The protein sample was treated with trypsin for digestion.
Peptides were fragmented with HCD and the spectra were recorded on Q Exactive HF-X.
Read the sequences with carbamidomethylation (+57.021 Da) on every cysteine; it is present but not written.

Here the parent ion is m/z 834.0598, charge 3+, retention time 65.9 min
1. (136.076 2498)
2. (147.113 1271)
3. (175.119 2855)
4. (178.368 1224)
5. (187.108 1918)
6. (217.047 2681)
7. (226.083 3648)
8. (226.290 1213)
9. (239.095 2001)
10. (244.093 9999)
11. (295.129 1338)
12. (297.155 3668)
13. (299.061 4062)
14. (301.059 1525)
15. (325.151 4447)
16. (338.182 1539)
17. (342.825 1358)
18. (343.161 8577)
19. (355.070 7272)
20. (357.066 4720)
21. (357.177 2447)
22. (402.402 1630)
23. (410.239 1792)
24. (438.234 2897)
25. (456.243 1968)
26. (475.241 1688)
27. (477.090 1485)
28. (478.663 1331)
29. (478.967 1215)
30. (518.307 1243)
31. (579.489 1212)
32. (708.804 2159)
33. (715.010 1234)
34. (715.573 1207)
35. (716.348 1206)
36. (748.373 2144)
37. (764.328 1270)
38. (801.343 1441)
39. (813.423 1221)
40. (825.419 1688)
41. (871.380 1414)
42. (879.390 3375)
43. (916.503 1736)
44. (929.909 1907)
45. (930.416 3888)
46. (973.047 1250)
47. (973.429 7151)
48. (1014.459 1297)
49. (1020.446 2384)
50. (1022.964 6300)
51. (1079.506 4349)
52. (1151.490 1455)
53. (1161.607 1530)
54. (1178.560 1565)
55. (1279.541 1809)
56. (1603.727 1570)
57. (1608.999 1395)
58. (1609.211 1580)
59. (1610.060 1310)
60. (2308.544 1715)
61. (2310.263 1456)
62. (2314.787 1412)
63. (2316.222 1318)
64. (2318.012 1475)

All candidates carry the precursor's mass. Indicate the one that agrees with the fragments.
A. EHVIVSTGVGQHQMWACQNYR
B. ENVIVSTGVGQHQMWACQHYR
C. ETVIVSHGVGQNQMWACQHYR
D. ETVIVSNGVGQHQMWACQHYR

The peptide is ENVIVSTGVGQHQMWACQHYR (B). Per candidate, the matched b and y ions number 2 for A, 16 for B, 6 for C and 9 for D.

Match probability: 0.99
Marked peaks:
175.119 → y_1
338.182 → y_2
475.241 → y_3
1020.446 → y_7
1151.490 → y_8
1279.541 → y_9
708.804 → y_10 2+
801.343 → y_12 2+
879.390 → y_14 2+
929.909 → y_15 2+
973.429 → y_16 2+
1022.964 → y_17 2+
1079.506 → y_18 2+
244.093 → b_2
343.161 → b_3
456.243 → b_4
764.328 → y_11-NH3 2+
1014.459 → y_17-NH3 2+
226.083 → b_2-H2O
325.151 → b_3-H2O
438.234 → b_4-H2O
187.108 → int VS
136.076 → imm. Y
930.416 → y_15 2+ isotope